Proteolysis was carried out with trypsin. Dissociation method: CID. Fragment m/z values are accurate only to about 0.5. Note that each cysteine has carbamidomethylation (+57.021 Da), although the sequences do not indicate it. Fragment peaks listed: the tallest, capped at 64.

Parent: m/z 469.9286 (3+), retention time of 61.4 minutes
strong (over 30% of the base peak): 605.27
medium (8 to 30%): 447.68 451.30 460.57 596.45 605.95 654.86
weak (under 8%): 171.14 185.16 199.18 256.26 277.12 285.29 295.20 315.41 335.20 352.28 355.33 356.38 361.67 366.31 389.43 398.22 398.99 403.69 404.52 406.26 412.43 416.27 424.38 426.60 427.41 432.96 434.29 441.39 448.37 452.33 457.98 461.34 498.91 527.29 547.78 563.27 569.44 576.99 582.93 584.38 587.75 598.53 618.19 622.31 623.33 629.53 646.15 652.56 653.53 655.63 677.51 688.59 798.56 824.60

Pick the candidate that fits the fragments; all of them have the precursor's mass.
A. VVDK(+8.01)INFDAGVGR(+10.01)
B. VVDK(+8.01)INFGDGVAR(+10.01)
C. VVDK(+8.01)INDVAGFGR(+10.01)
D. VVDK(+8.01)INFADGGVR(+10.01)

B, that is, VVDK(+8.01)INFGDGVAR(+10.01).

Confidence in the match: confident, 99%
Labelled peaks:
171.14,a2+
185.16,y1+
199.18,b2+
412.43,y4+
441.39,b8++
498.91,b9++
584.38,y6+
596.45,y11-H2O++
605.27,y11++
654.86,y12++
677.51,b6+